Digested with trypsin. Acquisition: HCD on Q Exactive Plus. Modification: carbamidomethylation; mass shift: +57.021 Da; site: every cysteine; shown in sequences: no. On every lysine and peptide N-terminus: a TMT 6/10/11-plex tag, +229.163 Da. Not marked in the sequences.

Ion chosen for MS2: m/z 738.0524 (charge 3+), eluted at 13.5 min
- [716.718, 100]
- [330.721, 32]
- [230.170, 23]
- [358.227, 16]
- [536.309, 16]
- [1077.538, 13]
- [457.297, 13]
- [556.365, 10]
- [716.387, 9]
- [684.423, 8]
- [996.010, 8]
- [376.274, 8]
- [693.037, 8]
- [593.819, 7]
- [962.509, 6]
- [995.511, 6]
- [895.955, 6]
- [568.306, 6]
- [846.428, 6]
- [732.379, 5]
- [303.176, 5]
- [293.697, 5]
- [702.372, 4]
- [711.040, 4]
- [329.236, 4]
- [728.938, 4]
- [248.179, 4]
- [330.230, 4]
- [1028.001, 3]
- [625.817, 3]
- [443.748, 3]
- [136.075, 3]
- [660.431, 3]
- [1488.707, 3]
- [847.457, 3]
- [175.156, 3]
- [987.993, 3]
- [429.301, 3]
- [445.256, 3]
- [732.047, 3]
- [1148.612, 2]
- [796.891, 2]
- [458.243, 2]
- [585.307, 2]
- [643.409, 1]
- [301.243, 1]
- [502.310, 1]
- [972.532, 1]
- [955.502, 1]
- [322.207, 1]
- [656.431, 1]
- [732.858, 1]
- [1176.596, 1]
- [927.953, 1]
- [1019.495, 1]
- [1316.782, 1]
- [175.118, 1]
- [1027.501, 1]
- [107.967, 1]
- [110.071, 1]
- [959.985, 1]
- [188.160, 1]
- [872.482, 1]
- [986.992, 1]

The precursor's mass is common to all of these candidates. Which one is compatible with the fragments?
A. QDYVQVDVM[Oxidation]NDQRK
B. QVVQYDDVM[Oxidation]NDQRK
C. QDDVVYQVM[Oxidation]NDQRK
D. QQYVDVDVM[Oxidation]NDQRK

Candidate B: QVVQYDDVM[Oxidation]NDQRK.

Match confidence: secure
Ion assignments: 136.075 (imm Y) | 230.170 (whole tag) | 322.207 (y3-NH3^2) | 330.230 (a1) | 330.721 (y3^2) | 358.227 (b1) | 376.274 (y1) | 429.301 (a2) | 445.256 (y5^2) | 457.297 (b2) | 536.309 (y7-CH4SO^2) | 556.365 (b3) | 568.306 (y7^2) | 593.819 (y8-CH4SO^2) | 625.817 (y8^2) | 643.409 (y3-NH3) | 656.431 (a4) | 660.431 (y3) | 684.423 (b4) | 716.718 (parent-CH4SO^3) | 732.047 (parent-H2O^3) | 732.379 (parent-NH3^3) | 872.482 (y5-NH3) | 927.953 (y13^2) | 962.509 (b6) | 972.532 (y6-CH4SO) | 1019.495 (y6-NH3) | 1077.538 (b7) | 1148.612 (a8) | 1176.596 (b8) | 1488.707 (b11-CH4SO)